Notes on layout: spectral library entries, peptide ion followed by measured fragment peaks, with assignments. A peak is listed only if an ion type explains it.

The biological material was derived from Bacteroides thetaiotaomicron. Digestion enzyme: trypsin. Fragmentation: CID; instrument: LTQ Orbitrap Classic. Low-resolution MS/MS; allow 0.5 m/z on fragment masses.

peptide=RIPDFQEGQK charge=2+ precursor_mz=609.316
```text
242.2,5 a2
258.3,3 y2-NH3
270.3,10 b2
332.3,19 y3
443.3,5 y4-H2O
461.3,8 y4
465.4,3 b4-NH3
482.4,100 b4
483.4,16 b4 13C
531.3,3 y9^2
572.3,4 y5-NH3
629.4,8 b5
630.5,3 b5 13C
718.4,3 y6-H2O
736.4,78 y6
737.5,23 y6 13C
757.5,24 b6
758.6,6 b6 13C
858.6,4 a7
886.5,48 b7
887.5,21 b7 13C
943.5,15 b8
944.6,7 b8 13C
948.5,19 y8
949.5,9 y8 13C
1061.5,6 y9
1071.6,35 b9
1072.6,20 b9 13C
```
Reliability: very strong

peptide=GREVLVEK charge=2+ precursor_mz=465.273
```text
147.2,11 y1
197.2,2 b2-NH3
214.2,2 b2
258.2,27 y2-H2O
276.2,11 y2
343.2,4 b3
375.3,9 y3
376.5,1 y3 13C
442.3,8 b4
443.2,2 b4 13C
456.4,14 prec-H2O^2
488.4,3 y4
555.4,26 b5
556.4,4 b5 13C
587.5,3 y5
626.5,10 a6
654.5,87 b6
655.5,18 b6 13C
716.5,6 y6
717.6,1 y6 13C
755.5,3 a7
783.5,100 b7
784.5,25 b7 13C
```
Reliability: very strong

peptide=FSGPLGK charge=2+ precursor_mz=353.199
```text
129.1,15 y1-H2O
147.2,9 y1
204.2,6 y2
207.1,25 a2
235.1,39 b2
344.2,57 prec-H2O^2
414.4,4 y4
471.3,100 y5
472.3,10 y5 13C
558.4,32 y6
```
Reliability: very strong

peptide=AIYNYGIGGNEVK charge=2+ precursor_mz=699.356
```text
246.3,4 y2
348.2,3 b3
375.4,3 y3
462.2,6 b4
489.4,5 y4
546.5,21 y5
586.4,5 y6-NH3
597.3,5 a5
603.4,100 y6
604.5,2 y6 13C
607.4,78 y11^2 or b5-H2O
625.4,35 b5
665.2,17 b6-NH3
690.3,24 prec-H2O^2
716.5,17 y7
756.5,3 y8-NH3
767.3,3 a7
773.4,95 y8
774.6,3 y8 13C
778.4,40 b7-NH3
795.4,29 b7
796.4,4 b7 13C
834.5,3 b8-H2O
835.4,10 b8-NH3
852.4,9 b8
892.6,2 b9-NH3
909.5,5 b9
936.5,32 y9
1023.5,4 b10
1050.6,38 y10
1135.6,5 b11-NH3
1152.5,11 b11
1196.6,5 y11-NH3
1213.6,30 y11
1233.6,3 b12-H2O
1234.5,10 b12-NH3
1251.4,20 b12
1252.4,4 b12 13C
```
Reliability: very strong